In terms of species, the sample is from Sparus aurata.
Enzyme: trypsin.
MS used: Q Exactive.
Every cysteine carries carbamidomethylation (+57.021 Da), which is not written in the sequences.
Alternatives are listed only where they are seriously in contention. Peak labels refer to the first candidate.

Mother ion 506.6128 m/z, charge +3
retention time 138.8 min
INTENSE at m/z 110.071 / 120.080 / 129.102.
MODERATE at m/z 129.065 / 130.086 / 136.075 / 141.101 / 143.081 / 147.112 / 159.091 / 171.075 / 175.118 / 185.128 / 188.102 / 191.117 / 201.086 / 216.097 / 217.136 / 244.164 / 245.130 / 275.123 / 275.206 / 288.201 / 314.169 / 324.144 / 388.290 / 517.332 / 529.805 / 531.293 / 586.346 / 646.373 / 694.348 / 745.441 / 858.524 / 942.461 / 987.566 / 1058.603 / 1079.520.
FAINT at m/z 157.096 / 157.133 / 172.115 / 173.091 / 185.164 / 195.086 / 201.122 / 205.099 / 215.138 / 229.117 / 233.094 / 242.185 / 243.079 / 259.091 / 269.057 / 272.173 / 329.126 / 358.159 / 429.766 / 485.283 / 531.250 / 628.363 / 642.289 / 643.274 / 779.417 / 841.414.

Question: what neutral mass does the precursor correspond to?
1516.817 Da, obtained as 3 × (m/z − 1.00728).

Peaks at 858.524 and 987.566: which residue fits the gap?
It works out to 129.042, which fits glutamate (E) (residue mass 129.043).

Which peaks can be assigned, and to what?
129.102,y1-H2O
646.373,y5
745.441,y6
188.102,a2
858.524,y7
147.112,y1
1058.603,y9
216.097,b2
529.805,y9++
987.566,y8
130.086,y1-NH3
275.206,y2
314.169,int LAE
388.290,y3
586.346,y10++
517.332,y4
628.363,y5-H2O
642.289,b6-H2O
429.766,y7++
485.283,y8-H2O++
329.126,b3-H2O
358.159,int VEE
643.274,b6-NH3

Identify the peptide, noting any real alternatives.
{"NTMLAELVEELKK": 0.99}

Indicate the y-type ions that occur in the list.
y1, y2, y3, y4, y5, y6, y7, y8, y9 and y10.

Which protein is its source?
Tripartite motif-containing protein 16-like (A0A671TRN1), residues 70 to 82; it is shared, with other genes numbering 6.